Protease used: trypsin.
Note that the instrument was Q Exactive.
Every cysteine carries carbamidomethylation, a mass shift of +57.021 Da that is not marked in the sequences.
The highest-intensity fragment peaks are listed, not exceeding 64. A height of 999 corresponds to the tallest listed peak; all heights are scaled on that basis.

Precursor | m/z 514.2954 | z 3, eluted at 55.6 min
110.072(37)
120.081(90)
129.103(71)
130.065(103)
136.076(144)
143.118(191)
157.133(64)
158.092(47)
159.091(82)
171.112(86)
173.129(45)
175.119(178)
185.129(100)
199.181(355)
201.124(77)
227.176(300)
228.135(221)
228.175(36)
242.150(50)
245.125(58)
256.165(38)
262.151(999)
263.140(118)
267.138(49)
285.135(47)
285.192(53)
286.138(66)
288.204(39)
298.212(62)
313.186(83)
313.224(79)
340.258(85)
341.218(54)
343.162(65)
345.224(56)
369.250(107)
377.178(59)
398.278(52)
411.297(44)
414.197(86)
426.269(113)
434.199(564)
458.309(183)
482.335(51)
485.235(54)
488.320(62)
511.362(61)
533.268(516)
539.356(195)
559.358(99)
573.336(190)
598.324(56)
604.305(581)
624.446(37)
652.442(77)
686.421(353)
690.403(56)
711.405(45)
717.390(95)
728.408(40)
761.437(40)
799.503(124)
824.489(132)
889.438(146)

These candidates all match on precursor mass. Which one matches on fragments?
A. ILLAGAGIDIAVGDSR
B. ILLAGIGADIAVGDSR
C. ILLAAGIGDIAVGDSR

Candidate C: ILLAAGIGDIAVGDSR.

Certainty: 0.99
Assigned peaks:
m/z 175.119: y1
m/z 262.151: y2
m/z 377.178: y3
m/z 434.199: y4
m/z 533.268: y5
m/z 267.138: y5++
m/z 604.305: y6
m/z 717.390: y7
m/z 889.438: y9
m/z 227.176: b2
m/z 340.258: b3
m/z 411.297: b4
m/z 482.335: b5
m/z 539.356: b6
m/z 652.442: b7
m/z 824.489: b9
m/z 158.092: y1-NH3
m/z 245.125: y2-NH3
m/z 199.181: a2
m/z 511.362: a6
m/z 624.446: a7
m/z 143.118: internal GI-CO
m/z 157.133: internal LA-CO
m/z 171.112: internal GI
m/z 185.129: internal LA
m/z 242.150: internal AGI
m/z 256.165: internal LAA
m/z 286.138: internal IGD
m/z 298.212: internal LLA
m/z 313.186: internal LAAG
m/z 343.162: internal GIGD
m/z 369.250: internal LLAA
Further peaks fit a co-eluting peptide: GGLILDIGLR (2+, m/z 513.82): b3 228.135, y2 288.204, b4 341.218, y3 345.224, y4 458.309, y5 573.336, y6 686.421, y7 799.503